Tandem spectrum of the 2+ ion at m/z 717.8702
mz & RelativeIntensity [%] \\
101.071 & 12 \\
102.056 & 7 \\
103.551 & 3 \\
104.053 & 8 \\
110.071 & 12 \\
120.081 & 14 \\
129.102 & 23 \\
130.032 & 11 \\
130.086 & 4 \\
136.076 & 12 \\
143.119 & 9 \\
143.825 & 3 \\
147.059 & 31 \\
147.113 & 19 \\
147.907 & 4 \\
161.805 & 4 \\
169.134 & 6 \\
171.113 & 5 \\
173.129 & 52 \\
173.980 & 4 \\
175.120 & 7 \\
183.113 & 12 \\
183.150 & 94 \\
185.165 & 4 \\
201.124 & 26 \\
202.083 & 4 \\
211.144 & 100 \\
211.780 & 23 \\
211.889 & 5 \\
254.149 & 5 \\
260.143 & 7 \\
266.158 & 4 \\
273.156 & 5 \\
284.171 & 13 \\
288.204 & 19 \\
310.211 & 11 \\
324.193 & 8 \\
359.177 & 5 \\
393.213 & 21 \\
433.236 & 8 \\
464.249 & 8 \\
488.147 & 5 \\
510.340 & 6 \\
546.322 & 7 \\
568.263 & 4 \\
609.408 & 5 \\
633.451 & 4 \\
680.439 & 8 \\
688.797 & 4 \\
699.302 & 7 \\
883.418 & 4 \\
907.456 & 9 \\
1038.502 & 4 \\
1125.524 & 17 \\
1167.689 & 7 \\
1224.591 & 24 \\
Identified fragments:
102.056 immonium E
104.053 immonium M
129.102 y1-18
130.086 y1-17
147.113 y1
183.150 a2
201.124 y2-17
211.144 b2
310.211 b3
433.236 y4
546.322 y5
907.456 y8
1038.502 y9
1125.524 y10
1224.591 y11
Suggested sequence: PLVSMTEMLNTAK - almost certain, 99%
Modifications: none | Precursor error: +0.0 ppm | Matched intensity: 48% | Bonds covered: 7 of 12 | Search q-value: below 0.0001 | From protein: Probable fructose-bisphosphate aldolase (fbaA, P13243) | Protein positions: 2-14

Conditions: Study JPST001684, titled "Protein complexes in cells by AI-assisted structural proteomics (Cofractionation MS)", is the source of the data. Organism(s): Bacillus subtilis subsp. subtilis str. 168. Experimental condition: strain: 168. The proteins were cleaved with trypsin. Instrument = Q Exactive.